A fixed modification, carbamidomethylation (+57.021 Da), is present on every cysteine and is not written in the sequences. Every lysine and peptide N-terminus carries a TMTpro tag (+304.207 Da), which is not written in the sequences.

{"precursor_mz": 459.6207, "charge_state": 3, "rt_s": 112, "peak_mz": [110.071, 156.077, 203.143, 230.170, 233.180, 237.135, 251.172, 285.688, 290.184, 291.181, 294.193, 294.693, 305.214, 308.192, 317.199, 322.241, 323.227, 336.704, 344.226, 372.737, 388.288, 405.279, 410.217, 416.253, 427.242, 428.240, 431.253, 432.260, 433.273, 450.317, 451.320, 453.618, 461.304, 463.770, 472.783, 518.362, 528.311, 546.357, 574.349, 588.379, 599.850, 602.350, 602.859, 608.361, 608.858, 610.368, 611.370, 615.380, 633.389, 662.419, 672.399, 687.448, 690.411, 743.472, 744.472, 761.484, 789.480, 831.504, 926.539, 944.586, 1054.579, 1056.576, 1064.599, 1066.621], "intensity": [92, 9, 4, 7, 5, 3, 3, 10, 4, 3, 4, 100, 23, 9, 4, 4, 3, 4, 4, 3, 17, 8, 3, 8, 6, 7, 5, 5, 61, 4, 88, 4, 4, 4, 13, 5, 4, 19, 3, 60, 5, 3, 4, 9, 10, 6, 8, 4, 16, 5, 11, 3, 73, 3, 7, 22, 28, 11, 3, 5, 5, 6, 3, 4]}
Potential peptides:
- QISGVHK (prob. 99%)
Mods: only the fixed ones; Chemical formula: C49[13C]14H107N13[15N]4O16; Theoretical neutral mass: 1375.8433 Da; Precursor mass error: -2.2 ppm; Matched intensity: 76%; Precursor neutral mass: 1375.840 Da
Fragment annotation: immonium H (110.07); int VH (237.14); y2++ (294.69); tag ion (305.21); y3++ (344.23); y4++ (372.74); a1 (405.28); y5++ (416.25); b1 (433.27); y1 (451.32); p-H2O+++ (453.62); b6++ (463.77); a2 (518.36); b2 (546.36); y2 (588.38); b3-H2O (615.38); b3 (633.39); a4 (662.42); b4-H2O (672.40); y3 (687.45); b4 (690.41); y4 (744.47); a5 (761.48); b5 (789.48); y5 (831.50); b6 (926.54); y6 (944.59)

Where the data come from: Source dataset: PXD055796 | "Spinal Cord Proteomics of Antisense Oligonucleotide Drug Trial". Organism: Homo sapiens. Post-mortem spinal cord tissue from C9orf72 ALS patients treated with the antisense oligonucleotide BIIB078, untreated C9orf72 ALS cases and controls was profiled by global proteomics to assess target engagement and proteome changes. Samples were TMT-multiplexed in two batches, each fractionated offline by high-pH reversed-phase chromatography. Recorded for this sample: run type: fraction series; material: spinal cord tissue; extract: high-pH reversed-phase peptide fraction; fraction: 06. The proteins were cleaved with trypsin. Measured on Orbitrap Astral (HCD).